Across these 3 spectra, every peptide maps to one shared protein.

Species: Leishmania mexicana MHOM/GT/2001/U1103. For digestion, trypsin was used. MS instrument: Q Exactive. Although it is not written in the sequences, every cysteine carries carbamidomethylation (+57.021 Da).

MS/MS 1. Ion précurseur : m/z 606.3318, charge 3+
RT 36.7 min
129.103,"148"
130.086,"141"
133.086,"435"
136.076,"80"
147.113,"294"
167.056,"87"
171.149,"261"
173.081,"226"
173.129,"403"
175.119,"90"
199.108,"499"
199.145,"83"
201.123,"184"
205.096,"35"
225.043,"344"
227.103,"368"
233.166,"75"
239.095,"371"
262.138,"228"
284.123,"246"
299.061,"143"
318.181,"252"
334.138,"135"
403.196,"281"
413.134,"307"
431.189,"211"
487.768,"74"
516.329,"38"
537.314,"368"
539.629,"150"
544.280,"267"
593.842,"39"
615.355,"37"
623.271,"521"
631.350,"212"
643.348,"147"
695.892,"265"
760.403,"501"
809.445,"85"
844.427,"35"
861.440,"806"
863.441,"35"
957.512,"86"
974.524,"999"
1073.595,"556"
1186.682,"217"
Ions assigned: 129.103 y1-H2O | 130.086 y1-NH3 | 147.113 y1 | 173.129 a2 | 199.108 internal PE-CO | 201.123 b2 | 205.096 internal GF | 227.103 internal PE | 284.123 internal PEG | 318.181 internal GFL | 334.138 internal EGF | 487.768 y8^2 | 516.329 y4 | 539.629 y14^3 | 544.280 internal PEGFL | 593.842 y10^2 | 631.350 y5 | 643.348 internal PEGFLV | 695.892 y12^2 | 760.403 y6 | 844.427 y7-NH3 | 861.440 y7 | 957.512 y8-NH3 | 974.524 y8 | 1073.595 y9 | 1186.682 y10
Best hit: LSPEGFLVLTEDRNVK, very high

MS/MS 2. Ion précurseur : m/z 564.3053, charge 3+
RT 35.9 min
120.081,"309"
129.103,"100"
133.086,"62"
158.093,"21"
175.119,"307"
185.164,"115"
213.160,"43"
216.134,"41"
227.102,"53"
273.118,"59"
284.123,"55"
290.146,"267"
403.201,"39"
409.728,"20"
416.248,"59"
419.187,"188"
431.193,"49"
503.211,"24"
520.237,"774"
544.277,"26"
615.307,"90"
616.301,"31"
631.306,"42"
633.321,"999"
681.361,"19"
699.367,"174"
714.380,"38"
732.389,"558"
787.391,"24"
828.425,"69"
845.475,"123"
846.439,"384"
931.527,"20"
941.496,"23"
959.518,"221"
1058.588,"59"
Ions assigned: 120.081 imm F | 158.093 y1-NH3 | 175.119 y1 | 185.164 internal LV-CO | 213.160 internal LV | 216.134 b2 | 227.102 internal PE | 273.118 y2-NH3 | 284.123 internal PEG | 290.146 y2 | 416.248 b4 | 419.187 y3 | 431.193 internal PEGF | 503.211 y4-NH3 | 520.237 y4 | 544.277 internal PEGFL | 615.307 y5-H2O | 633.321 y5 | 681.361 b7-H2O | 699.367 b7 | 714.380 y6-H2O | 732.389 y6 | 828.425 b8-H2O | 845.475 y7 | 846.439 b8 | 931.527 a9 | 959.518 b9 | 1058.588 b10
Best hit: SKLSPEGFLVLTEDR, very high

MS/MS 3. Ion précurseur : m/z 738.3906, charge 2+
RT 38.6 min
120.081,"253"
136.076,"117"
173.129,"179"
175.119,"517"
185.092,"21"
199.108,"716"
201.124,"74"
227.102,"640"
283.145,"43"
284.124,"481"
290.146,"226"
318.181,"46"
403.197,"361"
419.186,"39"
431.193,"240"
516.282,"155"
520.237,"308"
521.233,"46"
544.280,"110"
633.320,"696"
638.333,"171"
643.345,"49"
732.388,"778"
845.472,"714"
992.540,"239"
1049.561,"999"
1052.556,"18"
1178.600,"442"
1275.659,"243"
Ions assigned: 120.081 imm F | 173.129 a2 | 175.119 y1 | 185.092 internal SP | 199.108 internal PE-CO | 201.124 b2 | 227.102 internal PE | 284.124 internal PEG | 290.146 y2 | 318.181 internal GFL | 419.186 y3 | 431.193 internal PEGF | 516.282 y9-H2O^2 | 520.237 y4 | 544.280 internal PEGFL | 633.320 y5 | 638.333 y11^2 | 643.345 internal PEGFLV | 732.388 y6 | 845.472 y7 | 992.540 y8 | 1049.561 y9 | 1178.600 y10 | 1275.659 y11
Best hit: LSPEGFLVLTEDR, very high

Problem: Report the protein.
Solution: NAD-specific glutamate dehydrogenase (LMXM_15_1010, E9AQA0).

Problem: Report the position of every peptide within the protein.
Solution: SKLSPEGFLVLTEDR (722-736), LSPEGFLVLTEDR (724-736), LSPEGFLVLTEDRNVK (724-739).

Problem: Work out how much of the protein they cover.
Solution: Residue count: 18 covered of 1017 total (2%).